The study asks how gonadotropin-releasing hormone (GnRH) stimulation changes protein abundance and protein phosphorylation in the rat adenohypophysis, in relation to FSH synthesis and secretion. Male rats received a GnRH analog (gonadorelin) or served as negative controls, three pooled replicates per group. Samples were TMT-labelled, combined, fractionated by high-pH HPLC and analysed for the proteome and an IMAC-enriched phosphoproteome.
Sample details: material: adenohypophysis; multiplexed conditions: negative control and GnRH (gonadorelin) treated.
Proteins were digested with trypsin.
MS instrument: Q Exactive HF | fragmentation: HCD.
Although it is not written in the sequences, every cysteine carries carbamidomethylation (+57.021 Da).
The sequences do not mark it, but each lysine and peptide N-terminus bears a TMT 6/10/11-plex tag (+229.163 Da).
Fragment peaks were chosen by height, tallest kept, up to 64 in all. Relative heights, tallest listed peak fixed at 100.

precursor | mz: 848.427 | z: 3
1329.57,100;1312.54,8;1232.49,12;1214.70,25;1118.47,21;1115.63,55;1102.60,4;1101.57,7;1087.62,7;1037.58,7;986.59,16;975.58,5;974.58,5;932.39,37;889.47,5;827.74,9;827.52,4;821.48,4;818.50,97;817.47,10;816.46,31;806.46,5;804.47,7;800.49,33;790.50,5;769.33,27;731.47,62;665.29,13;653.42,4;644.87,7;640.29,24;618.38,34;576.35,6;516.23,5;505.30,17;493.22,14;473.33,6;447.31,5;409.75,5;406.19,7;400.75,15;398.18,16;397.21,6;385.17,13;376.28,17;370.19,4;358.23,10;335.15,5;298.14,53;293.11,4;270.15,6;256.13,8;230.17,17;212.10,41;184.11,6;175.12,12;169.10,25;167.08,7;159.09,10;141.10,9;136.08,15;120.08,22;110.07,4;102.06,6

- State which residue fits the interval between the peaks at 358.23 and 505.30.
  Measured gap 147.07 versus residue mass 147.07: a match to phenylalanine (F).

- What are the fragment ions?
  [(175.12, "y1 +R"), (335.15, "y2 +C"), (406.19, "y3 +A"), (493.22, "y4 +S"), (640.29, "y5 +F"), (769.33, "y6 +E"), (385.17, "y6++"), (932.39, "y7 +Y"), (1118.47, "y8 +W"), (1329.57, "y10 +PN"), (665.29, "y10++"), (358.23, "b1 +Q"), (505.30, "b2 +F"), (618.38, "b3 +L"), (731.47, "b4 +L"), (818.50, "b5 +S"), (986.59, "b7 +PA"), (1115.63, "b8 +E"), (1214.70, "b9 +V"), (1312.54, "y10-NH3"), (800.49, "b5-H2O"), (790.50, "a5"), (141.10, "internal PA-CO"), (169.10, "internal PA"), (184.11, "internal PN-CO"), (212.10, "internal PN"), (256.13, "internal SPA"), (293.11, "internal YE"), (298.14, "internal PAE"), (397.21, "internal PAEV"), (398.18, "internal PNW"), (102.06, "immonium E"), (120.08, "immonium F"), (136.08, "immonium Y"), (159.09, "immonium W"), (230.17, "cleaved tag")]

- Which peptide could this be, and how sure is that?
  QFLLSPAEVPNWYEFSACR (prob. 99%)

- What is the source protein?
  Crystallin beta-gamma domain containing 1 (Crybg1, D3ZD79), residues 1916 to 1934.